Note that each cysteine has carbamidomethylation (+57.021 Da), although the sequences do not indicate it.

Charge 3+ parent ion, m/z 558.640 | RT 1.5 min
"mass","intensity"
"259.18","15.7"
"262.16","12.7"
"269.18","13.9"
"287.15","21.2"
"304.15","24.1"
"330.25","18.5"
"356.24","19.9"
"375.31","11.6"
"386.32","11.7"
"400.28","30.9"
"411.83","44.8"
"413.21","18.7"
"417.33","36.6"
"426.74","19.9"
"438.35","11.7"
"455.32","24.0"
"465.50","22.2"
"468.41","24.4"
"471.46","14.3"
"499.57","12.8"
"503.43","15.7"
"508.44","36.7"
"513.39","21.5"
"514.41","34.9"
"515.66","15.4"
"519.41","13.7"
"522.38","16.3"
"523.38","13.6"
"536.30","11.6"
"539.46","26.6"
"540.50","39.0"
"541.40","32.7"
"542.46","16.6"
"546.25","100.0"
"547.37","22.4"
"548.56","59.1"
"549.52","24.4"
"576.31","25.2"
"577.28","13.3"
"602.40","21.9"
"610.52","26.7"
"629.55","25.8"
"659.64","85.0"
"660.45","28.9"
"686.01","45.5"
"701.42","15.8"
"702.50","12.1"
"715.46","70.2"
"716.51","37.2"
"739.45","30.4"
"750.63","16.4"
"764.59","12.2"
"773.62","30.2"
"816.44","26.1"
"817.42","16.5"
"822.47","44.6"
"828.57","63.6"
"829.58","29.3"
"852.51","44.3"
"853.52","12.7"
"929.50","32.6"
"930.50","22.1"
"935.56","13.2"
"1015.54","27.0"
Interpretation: GANLVNGLLYIELER, 99%
Molecular formula: C75H124N20O23
Monoisotopic mass: 1672.9148 Da
Backbone bonds with an ion: 10 of 14
Explained peaks:
304.15  y2 +ER
417.33  y3 +L
546.25  y4 +E
330.25  y5^2+ +I
822.47  y6 +Y
411.83  y6^2+
935.56  y7 +L
468.41  y7^2+
610.52  y10^2+ +NGL
773.62  y13^2+ +NLV
356.24  b4
455.32  b5 +V
739.45  b8 +NGL
852.51  b9 +L
426.74  b9^2+
1015.54  b10 +Y
508.44  b10^2+
629.55  b12^2+ +IE
686.01  b13^2+ +L
750.63  b14^2+ +E
287.15  y2-NH3
547.37  y4 isotope
853.52  b9 isotope

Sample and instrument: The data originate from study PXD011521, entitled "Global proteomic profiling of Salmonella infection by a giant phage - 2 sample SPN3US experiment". The protein sample was treated with trypsin for digestion. The spectra were recorded on LTQ Orbitrap Velos. Fragment tolerance: 0.5 m/z.